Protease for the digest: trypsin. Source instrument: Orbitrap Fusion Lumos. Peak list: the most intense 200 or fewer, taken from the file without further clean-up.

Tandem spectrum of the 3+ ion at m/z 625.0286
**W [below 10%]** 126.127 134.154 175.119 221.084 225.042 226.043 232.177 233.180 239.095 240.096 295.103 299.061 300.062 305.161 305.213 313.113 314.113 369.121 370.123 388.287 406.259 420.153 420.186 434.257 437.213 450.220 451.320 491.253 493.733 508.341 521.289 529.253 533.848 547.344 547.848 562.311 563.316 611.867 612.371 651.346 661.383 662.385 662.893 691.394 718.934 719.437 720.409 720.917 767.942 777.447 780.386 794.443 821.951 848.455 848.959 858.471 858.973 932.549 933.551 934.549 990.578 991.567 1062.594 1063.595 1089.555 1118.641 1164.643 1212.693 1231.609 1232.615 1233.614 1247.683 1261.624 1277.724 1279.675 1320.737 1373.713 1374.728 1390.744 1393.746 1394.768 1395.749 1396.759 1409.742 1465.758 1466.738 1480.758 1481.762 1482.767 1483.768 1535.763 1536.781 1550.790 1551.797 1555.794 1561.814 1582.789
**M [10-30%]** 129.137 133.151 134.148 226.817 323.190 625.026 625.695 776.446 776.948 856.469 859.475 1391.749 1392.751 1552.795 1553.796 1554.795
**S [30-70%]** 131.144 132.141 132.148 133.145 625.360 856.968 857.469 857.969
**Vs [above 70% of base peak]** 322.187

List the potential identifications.
* (+304.21)-EQVK(+304.21)ETLDFR, 99%

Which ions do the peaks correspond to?
y2 322.187, reporter ion 131.144, precursor 3+ isotope 625.360, reporter ion 132.148, reporter ion 132.141, reporter ion 133.145, precursor 3+ 625.026, reporter ion 129.137, reporter ion 133.151, b8 2+ isotope 776.948, b8 2+ 776.446, y2 isotope 323.190, precursor 3+ 2nd isotope 625.695, reporter ion 134.148, y1 175.119, b1 434.257, y2-NH3 305.161, b4 2+ 547.344, b2 562.311, b6 2+ 662.385, cleaved tag 305.213, y5 651.346, b8 2+ 2nd isotope 777.447, b5 2+ 611.867, b3 661.383, reporter ion 126.127, reporter ion 134.154, b6 2+ isotope 662.893, b5 2+ isotope 612.371, y9 2+ isotope 720.917, y3 437.213, y9 2+ 720.409, y6 780.386, b4 2+ isotope 547.848, b7 2+ isotope 719.437, b7 2+ 718.934, b2 isotope 563.316, a1 406.259, y3-NH3 420.186, y7 1212.693